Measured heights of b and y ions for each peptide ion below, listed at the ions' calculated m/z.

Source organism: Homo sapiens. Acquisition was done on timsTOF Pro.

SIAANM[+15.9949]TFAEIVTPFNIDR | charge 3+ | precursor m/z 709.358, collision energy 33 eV
[761.394, 999] = y6
[431.725, 598] = y7(2+)
[862.442, 579] = y7
[381.201, 574] = y6(2+)
[517.273, 556] = y4
[664.341, 514] = y5
[961.510, 467] = y8
[201.123, 453] = b2
[604.276, 411] = b6
[272.160, 378] = b3
[923.429, 336] = b9
[1074.594, 313] = y9
[1165.556, 252] = b11
[1274.674, 243] = y11
[852.392, 201] = b8
[1522.790, 121] = y13
[1052.472, 117] = b10
[705.324, 47] = b7

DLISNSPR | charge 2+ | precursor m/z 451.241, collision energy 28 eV
[560.279, 999] = y5
[673.363, 382] = y6
[473.247, 208] = y4
[272.172, 92] = y2
[229.118, 81] = b2
[359.204, 44] = y3
[342.202, 42] = b3
[429.234, 25] = b4
[786.447, 22] = y7
[543.277, 21] = b5

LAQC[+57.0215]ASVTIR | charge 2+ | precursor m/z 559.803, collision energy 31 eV
[488.319, 999] = y4
[806.419, 763] = y7
[944.487, 689] = b9
[288.203, 577] = y2
[646.388, 459] = y6
[934.477, 335] = y8
[631.287, 136] = b6

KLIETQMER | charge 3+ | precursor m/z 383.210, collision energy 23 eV
[435.202, 999] = y3
[304.162, 760] = y2
[563.261, 633] = y4
[355.270, 599] = b3
[484.313, 316] = b4
[585.361, 305] = b5
[793.351, 300] = y6
[664.308, 244] = y5
[713.419, 194] = b6

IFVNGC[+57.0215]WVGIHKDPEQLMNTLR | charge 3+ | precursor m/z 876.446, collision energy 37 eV
[826.433, 999] = y14(2+)
[1134.554, 818] = y19(2+)
[503.294, 795] = y4
[551.290, 771] = y9(2+)
[763.882, 755] = b13(2+)
[1077.533, 692] = y18(2+)
[261.160, 684] = b2
[1184.089, 684] = y20(2+)
[875.967, 645] = y15(2+)
[875.477, 566] = y7
[969.007, 566] = y16(2+)
[1049.022, 566] = y17(2+)
[634.334, 543] = y5
[691.323, 519] = b6
[997.501, 511] = b17(2+)
[360.228, 496] = b3
[531.293, 464] = b5
[1216.599, 433] = y10
[1257.623, 346] = y21(2+)
[741.380, 338] = y12(2+)
[747.418, 338] = y6
[1101.572, 338] = y9
[877.403, 330] = b7
[1033.492, 322] = b9
[474.271, 283] = b4
[976.471, 220] = b8
[672.851, 189] = y11(2+)

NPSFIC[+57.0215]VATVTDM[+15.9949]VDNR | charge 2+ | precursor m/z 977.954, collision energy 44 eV
[559.287, 999] = b5
[1137.521, 925] = y10
[965.436, 801] = y8
[1066.483, 789] = y9
[1509.704, 777] = y13
[818.387, 604] = b7
[866.367, 333] = y7
[289.162, 136] = y2
[650.293, 123] = y5

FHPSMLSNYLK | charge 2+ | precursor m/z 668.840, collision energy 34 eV
[285.135, 999] = b2
[713.344, 725] = b6
[1077.482, 610] = b9
[1052.544, 486] = y9
[737.419, 424] = y6
[624.335, 389] = y5
[868.460, 371] = y7
[955.492, 256] = y8
[914.419, 80] = b8

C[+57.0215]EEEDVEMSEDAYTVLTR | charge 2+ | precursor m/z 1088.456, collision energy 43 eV
[389.251, 999] = y3
[290.081, 600] = b2
[762.261, 577] = b6
[276.167, 469] = y2
[419.123, 413] = b3
[938.494, 295] = y8
[1353.446, 286] = b11
[891.304, 277] = b7
[823.467, 272] = y7
[1285.609, 258] = y11
[1022.344, 230] = b8
[589.367, 216] = y5
[752.430, 174] = y6
[663.193, 117] = b5
[548.166, 89] = b4
[1414.652, 61] = y12
[488.319, 42] = y4
[1154.569, 42] = y10